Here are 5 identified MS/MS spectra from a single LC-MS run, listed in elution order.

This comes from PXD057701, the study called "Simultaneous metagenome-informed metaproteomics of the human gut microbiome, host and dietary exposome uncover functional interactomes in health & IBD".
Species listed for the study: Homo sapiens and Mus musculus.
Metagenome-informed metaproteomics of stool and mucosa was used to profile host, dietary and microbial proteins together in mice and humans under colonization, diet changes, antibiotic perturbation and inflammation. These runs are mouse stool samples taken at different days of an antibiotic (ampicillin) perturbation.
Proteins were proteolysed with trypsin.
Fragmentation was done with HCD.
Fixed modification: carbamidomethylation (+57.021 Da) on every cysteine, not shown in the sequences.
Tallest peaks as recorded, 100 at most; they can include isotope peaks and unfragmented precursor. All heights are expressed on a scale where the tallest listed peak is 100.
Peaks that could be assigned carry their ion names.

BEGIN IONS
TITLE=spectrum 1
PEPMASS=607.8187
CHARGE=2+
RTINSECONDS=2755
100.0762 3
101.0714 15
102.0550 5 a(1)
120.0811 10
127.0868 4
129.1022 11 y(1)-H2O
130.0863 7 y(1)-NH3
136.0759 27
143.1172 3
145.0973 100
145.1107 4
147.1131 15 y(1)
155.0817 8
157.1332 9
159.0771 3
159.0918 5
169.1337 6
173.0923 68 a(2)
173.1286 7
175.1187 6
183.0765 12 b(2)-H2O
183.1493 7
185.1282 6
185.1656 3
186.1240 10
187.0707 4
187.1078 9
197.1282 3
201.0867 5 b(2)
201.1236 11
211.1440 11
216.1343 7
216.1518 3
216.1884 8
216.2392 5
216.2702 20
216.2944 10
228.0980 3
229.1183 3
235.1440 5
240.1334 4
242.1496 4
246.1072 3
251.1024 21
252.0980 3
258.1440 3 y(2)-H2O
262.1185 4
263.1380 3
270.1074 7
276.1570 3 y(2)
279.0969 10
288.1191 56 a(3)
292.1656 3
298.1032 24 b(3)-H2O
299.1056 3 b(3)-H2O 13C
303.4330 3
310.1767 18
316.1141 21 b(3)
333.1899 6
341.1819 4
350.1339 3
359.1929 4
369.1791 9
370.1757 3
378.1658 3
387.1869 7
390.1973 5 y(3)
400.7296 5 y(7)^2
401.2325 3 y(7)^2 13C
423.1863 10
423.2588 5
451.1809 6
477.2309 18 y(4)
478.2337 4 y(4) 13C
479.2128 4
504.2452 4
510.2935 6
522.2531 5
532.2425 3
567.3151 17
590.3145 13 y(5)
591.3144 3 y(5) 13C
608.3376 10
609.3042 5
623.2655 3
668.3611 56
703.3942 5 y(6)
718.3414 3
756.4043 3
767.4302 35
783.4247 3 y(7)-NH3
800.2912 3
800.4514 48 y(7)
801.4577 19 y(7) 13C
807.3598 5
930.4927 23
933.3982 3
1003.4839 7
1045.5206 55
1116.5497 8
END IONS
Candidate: EADVPLISNEK (prob. 99%)
Modified residues: none; Theoretical neutral mass: 1213.6190 Da; Precursor error: +3.1 ppm; Source protein: Enteropeptidase (Tmprss15, P97435)

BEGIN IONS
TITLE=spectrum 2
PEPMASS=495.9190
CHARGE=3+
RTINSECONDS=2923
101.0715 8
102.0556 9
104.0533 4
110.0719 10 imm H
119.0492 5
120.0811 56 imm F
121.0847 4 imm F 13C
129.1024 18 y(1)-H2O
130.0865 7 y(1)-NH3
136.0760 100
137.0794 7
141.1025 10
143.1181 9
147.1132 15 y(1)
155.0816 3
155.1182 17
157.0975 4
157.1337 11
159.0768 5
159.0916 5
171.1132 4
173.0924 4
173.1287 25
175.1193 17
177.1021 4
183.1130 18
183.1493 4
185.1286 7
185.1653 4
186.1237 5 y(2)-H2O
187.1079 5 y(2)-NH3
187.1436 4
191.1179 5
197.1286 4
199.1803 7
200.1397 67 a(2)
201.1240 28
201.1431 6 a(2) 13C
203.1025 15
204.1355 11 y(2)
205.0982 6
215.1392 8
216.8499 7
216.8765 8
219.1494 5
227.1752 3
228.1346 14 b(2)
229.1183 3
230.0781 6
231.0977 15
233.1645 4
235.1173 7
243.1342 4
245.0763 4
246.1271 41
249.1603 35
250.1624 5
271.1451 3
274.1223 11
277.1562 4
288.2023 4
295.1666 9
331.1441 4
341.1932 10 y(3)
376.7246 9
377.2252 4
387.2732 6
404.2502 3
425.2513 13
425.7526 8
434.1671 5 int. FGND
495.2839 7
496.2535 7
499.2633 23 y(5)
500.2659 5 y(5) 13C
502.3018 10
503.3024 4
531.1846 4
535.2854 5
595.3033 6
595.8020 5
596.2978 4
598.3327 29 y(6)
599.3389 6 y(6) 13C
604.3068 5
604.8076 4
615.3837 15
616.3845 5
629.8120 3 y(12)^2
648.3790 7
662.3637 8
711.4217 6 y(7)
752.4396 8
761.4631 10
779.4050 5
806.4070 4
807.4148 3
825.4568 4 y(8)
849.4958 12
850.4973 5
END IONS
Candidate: NIFGNDNIVGTHGK (prob. 99%)
Modified residues: none; Theoretical neutral mass: 1484.7372 Da; Precursor error: -1.4 ppm; Source protein: Cubilin (Cubn, Q9JLB4)

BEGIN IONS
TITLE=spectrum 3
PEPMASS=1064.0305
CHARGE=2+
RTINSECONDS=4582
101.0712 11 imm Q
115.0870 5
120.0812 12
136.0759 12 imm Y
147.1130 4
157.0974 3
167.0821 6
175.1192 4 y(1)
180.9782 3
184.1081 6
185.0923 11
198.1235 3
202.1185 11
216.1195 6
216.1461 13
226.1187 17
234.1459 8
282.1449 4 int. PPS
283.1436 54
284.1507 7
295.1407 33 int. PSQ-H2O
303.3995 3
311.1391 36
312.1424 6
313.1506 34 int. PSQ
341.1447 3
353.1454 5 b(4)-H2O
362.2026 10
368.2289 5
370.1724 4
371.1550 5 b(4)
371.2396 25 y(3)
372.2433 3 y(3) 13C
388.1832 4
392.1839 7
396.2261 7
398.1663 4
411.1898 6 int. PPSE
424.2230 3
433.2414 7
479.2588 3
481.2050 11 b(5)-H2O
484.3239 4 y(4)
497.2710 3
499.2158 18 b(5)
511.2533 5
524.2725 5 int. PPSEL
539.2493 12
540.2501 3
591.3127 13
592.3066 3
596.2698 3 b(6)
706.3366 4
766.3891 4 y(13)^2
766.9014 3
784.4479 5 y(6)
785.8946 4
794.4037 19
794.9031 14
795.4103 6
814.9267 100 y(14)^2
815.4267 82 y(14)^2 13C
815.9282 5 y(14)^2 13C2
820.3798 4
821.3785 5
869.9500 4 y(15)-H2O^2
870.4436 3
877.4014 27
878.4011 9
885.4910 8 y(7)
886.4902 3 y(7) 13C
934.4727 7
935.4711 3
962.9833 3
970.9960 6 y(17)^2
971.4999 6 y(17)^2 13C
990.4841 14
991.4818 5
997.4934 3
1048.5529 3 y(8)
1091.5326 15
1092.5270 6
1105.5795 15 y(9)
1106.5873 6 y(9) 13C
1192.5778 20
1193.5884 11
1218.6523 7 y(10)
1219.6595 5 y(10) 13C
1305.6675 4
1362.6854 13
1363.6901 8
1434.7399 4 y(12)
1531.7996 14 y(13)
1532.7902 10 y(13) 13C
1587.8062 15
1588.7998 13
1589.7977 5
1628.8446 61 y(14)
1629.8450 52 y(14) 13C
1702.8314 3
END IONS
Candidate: ADPSQPPSELGYTWNIPVR (prob. 99%)
Modified residues: none; Theoretical neutral mass: 2126.0433 Da; Precursor error: +1.5 ppm; Source protein: Glutamyl aminopeptidase (Enpep, P16406)

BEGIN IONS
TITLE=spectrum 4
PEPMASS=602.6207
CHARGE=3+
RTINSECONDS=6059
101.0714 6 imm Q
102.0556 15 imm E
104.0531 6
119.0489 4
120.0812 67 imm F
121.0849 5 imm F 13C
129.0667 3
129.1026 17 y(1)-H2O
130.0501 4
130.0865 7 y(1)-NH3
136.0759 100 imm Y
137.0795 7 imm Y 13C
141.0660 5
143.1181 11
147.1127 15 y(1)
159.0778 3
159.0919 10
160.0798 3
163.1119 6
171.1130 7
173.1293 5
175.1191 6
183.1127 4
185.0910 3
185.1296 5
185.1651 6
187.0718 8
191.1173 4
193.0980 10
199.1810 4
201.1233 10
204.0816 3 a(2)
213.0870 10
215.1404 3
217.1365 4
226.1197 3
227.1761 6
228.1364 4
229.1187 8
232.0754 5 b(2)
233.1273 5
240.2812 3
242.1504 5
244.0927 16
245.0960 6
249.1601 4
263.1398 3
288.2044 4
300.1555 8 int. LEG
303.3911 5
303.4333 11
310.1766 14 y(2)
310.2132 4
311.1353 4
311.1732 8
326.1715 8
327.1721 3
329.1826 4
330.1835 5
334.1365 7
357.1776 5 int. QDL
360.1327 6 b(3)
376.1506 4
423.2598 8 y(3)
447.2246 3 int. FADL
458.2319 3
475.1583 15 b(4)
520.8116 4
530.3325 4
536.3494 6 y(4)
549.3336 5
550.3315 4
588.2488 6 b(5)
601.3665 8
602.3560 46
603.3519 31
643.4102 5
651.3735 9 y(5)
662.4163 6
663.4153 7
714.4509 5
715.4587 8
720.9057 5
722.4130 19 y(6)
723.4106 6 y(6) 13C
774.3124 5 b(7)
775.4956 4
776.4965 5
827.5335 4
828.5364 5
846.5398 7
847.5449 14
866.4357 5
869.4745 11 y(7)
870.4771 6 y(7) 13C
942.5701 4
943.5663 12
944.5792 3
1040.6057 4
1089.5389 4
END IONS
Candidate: CAQDLEGYFADLLYK (prob. 99%)
Modified residues: only the fixed ones; Theoretical neutral mass: 1804.8342 Da; Precursor error: +3.4 ppm; Source protein: Annexin A13 (Anxa13, Q99JG3)
Apparently also in the isolation window: YPDLIAELLR (2+, m/z 601.84): 175.1191 [y(1)] | 288.2044 [y(2)] | 376.1506 [b(3)] | 530.3325 [y(4)] | 601.3665 [y(5)] | 714.4509 [y(6)] | 827.5335 [y(7)]

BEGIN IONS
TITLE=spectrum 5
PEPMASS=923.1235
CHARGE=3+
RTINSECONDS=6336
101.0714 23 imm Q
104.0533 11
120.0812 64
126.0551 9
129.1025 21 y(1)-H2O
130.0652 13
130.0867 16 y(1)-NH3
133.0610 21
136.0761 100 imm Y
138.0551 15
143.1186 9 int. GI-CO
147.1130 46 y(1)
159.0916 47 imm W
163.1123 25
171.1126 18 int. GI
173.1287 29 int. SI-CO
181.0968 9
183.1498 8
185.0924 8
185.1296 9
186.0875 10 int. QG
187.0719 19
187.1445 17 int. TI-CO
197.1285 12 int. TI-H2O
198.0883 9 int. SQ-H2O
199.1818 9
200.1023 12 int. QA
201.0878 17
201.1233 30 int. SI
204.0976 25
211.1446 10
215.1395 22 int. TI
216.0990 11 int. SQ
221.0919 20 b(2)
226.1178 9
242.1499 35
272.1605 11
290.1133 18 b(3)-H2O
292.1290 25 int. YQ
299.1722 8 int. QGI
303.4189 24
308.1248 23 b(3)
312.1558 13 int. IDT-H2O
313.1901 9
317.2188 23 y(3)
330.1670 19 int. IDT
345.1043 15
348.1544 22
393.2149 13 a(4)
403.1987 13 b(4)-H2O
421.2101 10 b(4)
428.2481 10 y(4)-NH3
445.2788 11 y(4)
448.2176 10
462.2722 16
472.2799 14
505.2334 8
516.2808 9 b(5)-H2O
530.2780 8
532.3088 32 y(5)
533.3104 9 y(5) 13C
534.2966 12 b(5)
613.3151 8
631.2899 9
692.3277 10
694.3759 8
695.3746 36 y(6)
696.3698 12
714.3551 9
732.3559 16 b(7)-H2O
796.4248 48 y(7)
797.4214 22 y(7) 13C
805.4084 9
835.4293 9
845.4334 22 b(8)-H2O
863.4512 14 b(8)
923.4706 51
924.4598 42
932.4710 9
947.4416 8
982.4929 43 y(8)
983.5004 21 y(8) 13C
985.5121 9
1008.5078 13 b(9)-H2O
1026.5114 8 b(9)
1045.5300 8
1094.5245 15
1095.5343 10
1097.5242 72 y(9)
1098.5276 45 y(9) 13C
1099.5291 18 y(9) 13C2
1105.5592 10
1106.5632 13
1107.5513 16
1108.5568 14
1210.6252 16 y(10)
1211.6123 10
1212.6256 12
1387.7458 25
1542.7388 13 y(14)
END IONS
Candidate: YGSIIDTIYQASGSTIDWTYSQGIK (prob. 99%)
Modified residues: none; Theoretical neutral mass: 2766.3388 Da; Precursor error: +3.5 ppm; Source protein: Carboxypeptidase A1 (Cpa1, Q7TPZ8)